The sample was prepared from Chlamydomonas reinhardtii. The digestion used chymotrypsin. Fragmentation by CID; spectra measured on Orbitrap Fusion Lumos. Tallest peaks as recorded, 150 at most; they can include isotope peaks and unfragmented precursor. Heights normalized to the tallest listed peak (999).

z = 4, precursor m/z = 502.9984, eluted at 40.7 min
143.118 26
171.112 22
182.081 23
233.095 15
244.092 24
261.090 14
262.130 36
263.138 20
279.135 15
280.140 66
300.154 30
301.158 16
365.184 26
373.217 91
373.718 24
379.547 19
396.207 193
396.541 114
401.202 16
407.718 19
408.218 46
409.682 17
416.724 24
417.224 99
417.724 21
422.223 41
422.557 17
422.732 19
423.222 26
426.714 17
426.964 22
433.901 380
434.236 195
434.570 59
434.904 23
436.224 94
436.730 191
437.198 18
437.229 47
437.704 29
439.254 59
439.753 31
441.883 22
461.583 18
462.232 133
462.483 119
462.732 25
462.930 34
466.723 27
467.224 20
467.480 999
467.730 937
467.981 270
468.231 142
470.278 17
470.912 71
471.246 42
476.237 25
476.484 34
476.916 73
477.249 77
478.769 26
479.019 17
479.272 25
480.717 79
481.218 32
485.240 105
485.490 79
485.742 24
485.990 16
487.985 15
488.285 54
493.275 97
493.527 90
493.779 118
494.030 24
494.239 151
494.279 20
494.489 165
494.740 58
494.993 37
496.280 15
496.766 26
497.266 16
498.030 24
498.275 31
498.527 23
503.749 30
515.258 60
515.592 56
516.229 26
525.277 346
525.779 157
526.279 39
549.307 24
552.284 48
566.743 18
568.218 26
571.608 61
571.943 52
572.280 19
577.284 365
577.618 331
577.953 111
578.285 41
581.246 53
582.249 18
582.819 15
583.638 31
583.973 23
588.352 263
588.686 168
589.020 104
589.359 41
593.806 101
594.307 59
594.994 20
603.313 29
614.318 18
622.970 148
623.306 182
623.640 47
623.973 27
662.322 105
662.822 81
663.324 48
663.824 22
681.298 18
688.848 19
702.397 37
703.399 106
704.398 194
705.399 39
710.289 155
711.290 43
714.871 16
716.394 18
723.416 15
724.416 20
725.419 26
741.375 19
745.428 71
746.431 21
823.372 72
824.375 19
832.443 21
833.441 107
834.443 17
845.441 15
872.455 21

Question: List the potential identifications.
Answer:
* AAHWDELHGDIAGARARY [0.99]

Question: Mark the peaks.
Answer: 467.480 y_16(4+), 467.730 y_16(4+)+i, 433.901 y_12(3+), 577.284 y_15(3+), 525.277 y_10(2+), 577.618 y_15(3+)+i, 467.981 y_16(4+)+2i, 434.236 y_12(3+)+i, 396.207 y_11(3+), 623.306 y_16(3+)+i, 525.779 y_10(2+)+i, 710.289 b_6, 622.970 y_16(3+), 468.231 y_16(4+)+3i, 396.541 y_11(3+)+i, 577.953 y_15(3+)+2i, 485.240 y_17(4+), 593.806 y_11(2+), 480.717 b_8(2+), 485.490 y_17(4+)+i, 477.249 y_13(3+)+i, 476.916 y_13(3+), 823.372 b_7, 280.140 b_3, 515.258 y_14(3+), 434.570 y_12(3+)+2i, 594.307 y_11(2+)+i, 439.254 y_8(2+), 515.592 y_14(3+)+i, 581.246 b_5, 623.640 y_16(3+)+2i, 711.290 b_6+i, 578.285 y_15(3+)+3i, 526.279 y_10(2+)+2i, 262.130 b_3-18, 481.218 b_8(2+)+i, 439.753 y_8(2+)+i, 300.154 int(DIA), 623.973 y_16(3+)+3i, 568.218 int(HWDE), 496.766 y_9(2+), 485.742 y_17(4+)+2i, 182.081 y_1, 434.904 y_12(3+)+3i, 824.375 b_7+i, 566.743 b_10(2+), 582.249 b_5+i, 497.266 y_9(2+)+i, 714.871 y_13(2+), 485.990 y_17(4+)+3i